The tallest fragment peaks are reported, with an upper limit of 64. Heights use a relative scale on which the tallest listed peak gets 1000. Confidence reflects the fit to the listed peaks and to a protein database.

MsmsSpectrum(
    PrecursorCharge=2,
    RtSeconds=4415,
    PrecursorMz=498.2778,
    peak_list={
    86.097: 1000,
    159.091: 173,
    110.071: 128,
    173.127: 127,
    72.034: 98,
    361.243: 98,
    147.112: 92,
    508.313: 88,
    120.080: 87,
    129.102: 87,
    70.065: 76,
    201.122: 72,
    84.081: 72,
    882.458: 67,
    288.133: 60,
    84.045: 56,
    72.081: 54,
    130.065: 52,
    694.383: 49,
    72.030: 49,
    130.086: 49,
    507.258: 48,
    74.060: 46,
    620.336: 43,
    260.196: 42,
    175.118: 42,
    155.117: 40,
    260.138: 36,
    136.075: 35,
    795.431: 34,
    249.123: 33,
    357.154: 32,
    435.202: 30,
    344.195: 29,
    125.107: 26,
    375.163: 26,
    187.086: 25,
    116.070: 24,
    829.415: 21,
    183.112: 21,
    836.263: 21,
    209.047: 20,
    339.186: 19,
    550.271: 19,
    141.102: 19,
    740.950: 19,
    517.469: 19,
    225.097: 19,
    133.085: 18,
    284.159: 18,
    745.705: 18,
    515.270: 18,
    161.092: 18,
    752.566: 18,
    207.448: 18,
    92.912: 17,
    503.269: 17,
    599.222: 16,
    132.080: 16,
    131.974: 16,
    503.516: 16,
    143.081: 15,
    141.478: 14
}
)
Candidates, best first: {"LSTWFTLK": "99%"}
Mods: none
Elemental formula: C49H74N10O12
Explained intensity: 67%
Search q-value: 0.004
Protein match: Putative Nitrite oxidoreductase, membrane subunit (NITMOv2_3624, A0A0K2GGE5)
Location: 308-315
Species: Nitrospira moscoviensis
Neutral mass: 994.541 Da
Residues the ladder does not order: none
Peak assignments:
86.10	imm L/I
159.09	imm W
173.13	a2
361.24	y3
147.11	y1
508.31	y4
120.08	imm F
129.10	y1-H2O
201.12	b2
84.08	imm K-NH3
882.46	y7
288.13	int. TW
694.38	y5
130.09	y1-NH3
74.06	imm T
260.20	y2
260.14	int. TW-CO
795.43	y6
249.12	int. FT
357.15	int. STW-H2O
435.20	int. TWF
375.16	int. STW
183.11	b2-H2O
339.19	y5-NH3^2
284.16	b3-H2O

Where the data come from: Sample organism: Nitrospira moscoviensis. The sample: run type: fraction series; strain: M-1; genome: NZ_CP011801.1; material: cells; medium: NOB mineral salts medium with nitrite; setting: membrane bioreactor, steady state; extract: soluble protein fraction, high pH reversed-phase fractionated; fraction: high pH fraction 8. Enzyme used for proteolysis: trypsin. Spectra were acquired on Q Exactive.